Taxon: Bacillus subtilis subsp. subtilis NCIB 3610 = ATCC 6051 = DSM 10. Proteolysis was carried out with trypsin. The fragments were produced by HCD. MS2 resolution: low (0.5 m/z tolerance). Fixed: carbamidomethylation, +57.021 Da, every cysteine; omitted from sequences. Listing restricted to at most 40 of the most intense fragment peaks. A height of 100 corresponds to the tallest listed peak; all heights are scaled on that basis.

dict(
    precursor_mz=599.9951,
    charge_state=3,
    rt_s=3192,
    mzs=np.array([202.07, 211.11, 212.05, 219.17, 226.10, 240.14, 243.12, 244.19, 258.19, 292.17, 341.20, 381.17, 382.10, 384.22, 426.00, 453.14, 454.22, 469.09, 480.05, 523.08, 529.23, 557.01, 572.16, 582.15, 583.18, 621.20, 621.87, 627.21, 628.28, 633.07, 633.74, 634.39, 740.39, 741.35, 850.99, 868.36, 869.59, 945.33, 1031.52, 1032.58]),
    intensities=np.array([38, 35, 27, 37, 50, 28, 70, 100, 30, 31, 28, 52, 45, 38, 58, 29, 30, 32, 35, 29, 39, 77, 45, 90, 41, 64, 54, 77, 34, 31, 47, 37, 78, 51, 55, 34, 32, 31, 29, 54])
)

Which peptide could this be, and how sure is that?
NQSNLPLYQLFVHPK
Confidence: confident, 99%
Not ruled out: -

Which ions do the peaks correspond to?
y2-H2O or b2-NH3 = 226.10; b2 = 243.12; y2 = 244.19; y3 = 381.17; b7(2+) = 384.22; y4 = 480.05; y10(2+) = 621.20; y5 = 627.21; y5+i = 628.28; y6 = 740.39; y7 = 868.36; y8 = 1031.52

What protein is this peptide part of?
Inner spore coat protein H (cotH, Q45535), residues 3 to 17.

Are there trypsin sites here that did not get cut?
Zero missed sites.

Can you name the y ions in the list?
y2, y3, y4, y5, y6, y7, y8 and y10.